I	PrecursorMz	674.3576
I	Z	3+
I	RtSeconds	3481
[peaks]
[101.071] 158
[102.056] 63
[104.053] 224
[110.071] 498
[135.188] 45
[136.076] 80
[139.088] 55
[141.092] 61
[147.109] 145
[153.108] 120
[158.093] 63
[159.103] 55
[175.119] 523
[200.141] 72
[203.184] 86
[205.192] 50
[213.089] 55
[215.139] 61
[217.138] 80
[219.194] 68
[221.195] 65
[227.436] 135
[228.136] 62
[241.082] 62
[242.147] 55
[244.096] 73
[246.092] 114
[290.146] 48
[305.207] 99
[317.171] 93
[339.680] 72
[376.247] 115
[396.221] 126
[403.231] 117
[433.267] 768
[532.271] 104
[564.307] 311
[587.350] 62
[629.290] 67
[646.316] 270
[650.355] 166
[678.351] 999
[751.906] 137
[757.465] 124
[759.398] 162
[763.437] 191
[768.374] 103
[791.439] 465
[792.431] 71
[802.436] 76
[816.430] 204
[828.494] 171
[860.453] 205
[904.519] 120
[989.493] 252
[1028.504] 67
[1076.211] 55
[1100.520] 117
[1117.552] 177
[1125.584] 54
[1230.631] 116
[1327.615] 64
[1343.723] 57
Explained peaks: [(175.119, "y_1"), (290.146, "y_2"), (403.231, "y_3"), (532.271, "y_4"), (646.316, "y_5"), (759.398, "y_6"), (860.453, "y_7"), (989.493, "y_8"), (1117.552, "y_9"), (1230.631, "y_10"), (1343.723, "y_11"), (433.267, "b_1"), (564.307, "b_2"), (678.351, "b_3"), (791.439, "b_4"), (904.519, "b_5"), (158.093, "y_1-NH3"), (629.290, "y_5-NH3"), (1100.520, "y_9-NH3"), (650.355, "a_3"), (200.141, "int(NI-CO)"), (215.139, "int(TL)"), (228.136, "int(NI)"), (242.147, "int(LQ)"), (246.092, "int(MN)"), (101.071, "imm. Q"), (102.056, "imm. E"), (104.053, "imm. M")]
First choice: [iTRAQ8plex]-QMNILQETLNELDR - high
Modified residues: an iTRAQ 8-plex tag on the N-terminus | Theoretical neutral mass: 2020.0566 Da | Neutral mass: 2020.051 Da | Order not shown by the fragments: none

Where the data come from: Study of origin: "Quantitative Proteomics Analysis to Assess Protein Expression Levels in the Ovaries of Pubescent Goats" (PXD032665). The sample was sourced from Capra hircus. Sample conditions: strain: Anhui white goat; material: ovary; itraq mix: prepubertal and pubertal ovaries. Protease used: trypsin. Instrument = Q Exactive HF.